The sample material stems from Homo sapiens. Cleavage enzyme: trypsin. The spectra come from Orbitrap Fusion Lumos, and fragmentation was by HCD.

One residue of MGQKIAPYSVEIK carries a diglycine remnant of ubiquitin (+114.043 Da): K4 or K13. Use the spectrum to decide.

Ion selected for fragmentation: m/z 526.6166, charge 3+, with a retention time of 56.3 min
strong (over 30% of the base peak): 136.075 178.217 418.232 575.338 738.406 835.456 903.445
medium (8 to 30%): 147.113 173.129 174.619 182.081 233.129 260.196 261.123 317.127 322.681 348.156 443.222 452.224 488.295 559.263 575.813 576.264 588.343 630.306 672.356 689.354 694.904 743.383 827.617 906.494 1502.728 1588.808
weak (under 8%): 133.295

Fits K4, not K13: y7^2+ at 418.232, y6 at 738.406 and y7 at 835.456. The site turns out to be K4: MGQK[GG]IAPYSVEIK.

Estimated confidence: high
Labelled peaks: 136.08 [imm(Y)] | 147.11 [y1] | 233.13 [int PY-CO] | 260.20 [y2] | 261.12 [int PY] | 317.13 [b3] | 348.16 [int PYS] | 418.23 [y7^2+] | 559.26 [b4] | 575.34 [y5] | 576.26 [int PYSVE] | 672.36 [b5] | 689.35 [int PYSVEI] | 738.41 [y6] | 743.38 [b6] | 835.46 [y7] | 906.49 [y8]